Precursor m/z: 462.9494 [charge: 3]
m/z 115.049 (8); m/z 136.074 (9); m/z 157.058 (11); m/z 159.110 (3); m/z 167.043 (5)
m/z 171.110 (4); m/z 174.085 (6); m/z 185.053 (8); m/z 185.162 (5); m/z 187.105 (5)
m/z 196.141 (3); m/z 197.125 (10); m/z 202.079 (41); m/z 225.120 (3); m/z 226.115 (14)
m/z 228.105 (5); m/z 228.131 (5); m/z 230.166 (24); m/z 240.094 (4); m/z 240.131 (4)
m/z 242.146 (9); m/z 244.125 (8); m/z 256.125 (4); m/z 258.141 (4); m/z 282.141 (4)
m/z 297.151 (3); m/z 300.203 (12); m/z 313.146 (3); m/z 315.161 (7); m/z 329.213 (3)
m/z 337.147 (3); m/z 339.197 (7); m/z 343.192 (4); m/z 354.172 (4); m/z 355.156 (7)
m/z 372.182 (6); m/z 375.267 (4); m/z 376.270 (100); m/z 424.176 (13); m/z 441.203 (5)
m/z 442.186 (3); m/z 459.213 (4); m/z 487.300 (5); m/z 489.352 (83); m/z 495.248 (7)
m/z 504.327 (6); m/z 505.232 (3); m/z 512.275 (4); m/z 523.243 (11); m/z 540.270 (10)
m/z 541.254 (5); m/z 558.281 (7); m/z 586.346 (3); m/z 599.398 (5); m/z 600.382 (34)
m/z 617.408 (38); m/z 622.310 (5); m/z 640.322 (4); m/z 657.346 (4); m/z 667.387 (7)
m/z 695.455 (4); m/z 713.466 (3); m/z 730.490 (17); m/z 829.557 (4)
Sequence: SNLGSVVLQLK(tmt), probability 99%
Modified residues: a TMT 6/10/11-plex tag on K11; Monoisotopic mass: 1385.8445 Da; Intensity explained: 74%; Source protein: ATP-dependent RNA helicase DHX15 (Dhx15, O35286); Organism: Mus musculus; Precursor neutral mass: 1385.826 Da; Stretches of unproven order: S1-N2
Ions assigned: internal SV-CO (159.110); internal LG (171.110); a2 (174.085); b2-NH3 (185.053); internal SV (187.105); b2 (202.079); internal GSV-H2O (226.115); internal NL (228.131); whole tag (230.166); internal LGS-H2O (240.131); internal LQ (242.146); internal GSV (244.125); internal LGS (258.141); b3-H2O (297.151); b3 (315.161); internal GSVV (343.192); b4-H2O (354.172); b4-NH3 (355.156); b4 (372.182); y1 (376.270); b5-H2O (441.203); b5-NH3 (442.186); b5 (459.213); y2 (489.352); b6-H2O (540.270); b6-NH3 (541.254); b6 (558.281); y3-H2O (599.398); y3-NH3 (600.382); y3 (617.408); b7-NH3 (640.322); b7 (657.346); y4-NH3 (713.466); y4 (730.490); y5 (829.557)

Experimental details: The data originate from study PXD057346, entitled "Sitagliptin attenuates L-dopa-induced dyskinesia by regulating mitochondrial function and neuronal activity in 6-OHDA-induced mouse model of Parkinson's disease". The sample was sourced from Mus musculus. Sample details: run type: fraction series; material: striatum; mixed conditions: vehicle + L-dopa and sitagliptin + L-dopa; fraction: fraction 09. Cleaved with trypsin. The fragmentation method was HCD, and the measurements were made on Orbitrap Exploris 240.